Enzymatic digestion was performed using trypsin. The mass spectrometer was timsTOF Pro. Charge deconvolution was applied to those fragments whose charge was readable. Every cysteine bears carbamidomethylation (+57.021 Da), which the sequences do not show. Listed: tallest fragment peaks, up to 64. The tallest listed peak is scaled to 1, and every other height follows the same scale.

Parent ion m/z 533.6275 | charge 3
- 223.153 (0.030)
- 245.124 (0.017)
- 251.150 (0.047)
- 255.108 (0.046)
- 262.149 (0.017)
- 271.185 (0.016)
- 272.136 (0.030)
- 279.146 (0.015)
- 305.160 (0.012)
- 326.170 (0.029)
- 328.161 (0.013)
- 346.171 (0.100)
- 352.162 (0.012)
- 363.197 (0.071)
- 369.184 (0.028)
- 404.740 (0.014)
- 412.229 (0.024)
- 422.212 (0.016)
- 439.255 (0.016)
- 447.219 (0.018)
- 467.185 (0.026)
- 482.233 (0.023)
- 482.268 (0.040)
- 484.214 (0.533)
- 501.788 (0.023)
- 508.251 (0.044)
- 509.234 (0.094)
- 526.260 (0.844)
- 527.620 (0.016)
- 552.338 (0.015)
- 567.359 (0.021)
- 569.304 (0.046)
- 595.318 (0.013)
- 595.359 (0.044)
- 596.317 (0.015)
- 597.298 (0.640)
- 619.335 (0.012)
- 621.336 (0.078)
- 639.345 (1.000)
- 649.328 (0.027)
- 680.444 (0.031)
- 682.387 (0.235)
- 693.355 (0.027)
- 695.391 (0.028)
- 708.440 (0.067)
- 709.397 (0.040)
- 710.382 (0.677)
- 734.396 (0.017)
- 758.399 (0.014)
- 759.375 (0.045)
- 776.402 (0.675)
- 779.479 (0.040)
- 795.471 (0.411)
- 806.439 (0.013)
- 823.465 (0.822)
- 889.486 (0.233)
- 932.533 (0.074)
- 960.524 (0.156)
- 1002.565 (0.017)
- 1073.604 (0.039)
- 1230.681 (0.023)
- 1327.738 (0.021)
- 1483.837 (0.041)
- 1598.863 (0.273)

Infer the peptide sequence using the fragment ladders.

In neutral form, the 3+ precursor at m/z 533.6275 has a mass of 1597.861 Da.

Series: y; read from: C-terminus; start: water plus a proton (19.018):
y2 262.149: +243.131 = a gap that fits D + K, or R + S (order open)
y3 363.197: +101.048 = T
y4 526.260: +163.063 = Y
y5 639.345: +113.085 = L/I
y6 776.402: +137.057 = H
y7 889.486: +113.084 = L/I
y8 1002.565: +113.079 = L/I
y10 1230.681: +228.116 = a gap that fits D + L/I, or E + V (order open)
y11 1327.738: +97.057 = P
y12 1483.837: +156.099 = R
Gap from the last y ion to MH+: 115.03 = D

b series (read from the N-terminus; start 1.007, a proton):
b2 272.136: +271.129 = a gap that fits D + R (order open)
b3 369.184: +97.048 = P
b4 484.214: +115.030 = D
b5 597.298: +113.084 = L/I
b6 710.382: +113.084 = L/I
b7 823.465: +113.083 = L/I
b8 960.524: +137.059 = H
b9 1073.604: +113.080 = L/I

From these steps alone: DRPDLLLHLYT[243.131]. L is written for L/I.

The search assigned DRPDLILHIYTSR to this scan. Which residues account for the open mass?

243.131 Da is SR, whose residues add up to 243.133.
Its calculated mass is 1597.858 Da, and the precursor gives 1597.861.

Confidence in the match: firm
Annotation: 639.345 -> y5, 526.260 -> y4, 823.465 -> b7, 710.382 -> b6, 776.402 -> y6, 597.298 -> b5, 484.214 -> b4, 795.471 -> a7, 1598.863 -> prec, 682.387 -> a6, 889.486 -> y7, 960.524 -> b8, 346.171 -> y3-NH3, 509.234 -> y4-NH3, 621.336 -> y5-H2O, 932.533 -> a8, 363.197 -> y3, 251.150 -> internal-LH, 255.108 -> b2-NH3, 569.304 -> a5, 759.375 -> y6-NH3, 508.251 -> y4-H2O, 1483.837 -> y12, 482.268 -> internal-RPDL, 1073.604 -> b9, 272.136 -> b2, 223.153 -> internal-LH-CO, 326.170 -> internal-PDL, 369.184 -> b3, 693.355 -> b6-NH3, 467.185 -> b4-NH3, 501.788 -> y8(2+), 1230.681 -> y10, 1327.738 -> y11, 262.149 -> y2, 245.124 -> y2-NH3, 1002.565 -> y8, 439.255 -> internal-PDLI, 527.620 -> prec-H2O(3+), 552.338 -> internal-PDLIL, 758.399 -> y6-H2O, 806.439 -> b7-NH3, 352.162 -> b3-NH3